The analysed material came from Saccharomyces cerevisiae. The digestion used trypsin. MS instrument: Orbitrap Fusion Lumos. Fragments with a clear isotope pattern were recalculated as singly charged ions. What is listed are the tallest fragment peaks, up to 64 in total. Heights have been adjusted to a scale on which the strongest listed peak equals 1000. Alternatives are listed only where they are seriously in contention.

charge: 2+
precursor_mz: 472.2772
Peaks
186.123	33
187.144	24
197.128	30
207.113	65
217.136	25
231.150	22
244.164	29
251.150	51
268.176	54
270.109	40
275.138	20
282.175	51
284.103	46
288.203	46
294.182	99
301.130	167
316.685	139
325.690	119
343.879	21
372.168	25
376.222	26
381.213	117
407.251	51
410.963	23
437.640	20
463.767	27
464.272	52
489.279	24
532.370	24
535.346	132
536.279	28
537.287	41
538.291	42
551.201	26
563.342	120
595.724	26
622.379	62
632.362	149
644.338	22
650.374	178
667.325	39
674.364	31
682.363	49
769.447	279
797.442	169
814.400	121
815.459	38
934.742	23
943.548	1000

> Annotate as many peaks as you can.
{"294.182": "y2 +FK", "381.213": "y3 +S", "674.364": "y6 +HGV", "407.251": "b3 +RLH", "464.272": "b4 +G", "563.342": "b5 +V", "282.175": "b5(2+)", "650.374": "b6 +S", "325.690": "b6(2+)", "797.442": "b7 +F", "632.362": "b6-H2O", "316.685": "b6-H2O(2+)", "535.346": "a5", "622.379": "a6", "769.447": "a7", "463.767": "parent-NH3(2+)", "943.548": "parent", "251.150": "internal LH"}

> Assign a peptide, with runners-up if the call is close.
RLHGVSFK
Assignment confidence: 0.99

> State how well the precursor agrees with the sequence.
Calculated m/z: 472.2772; error: -0.1 ppm.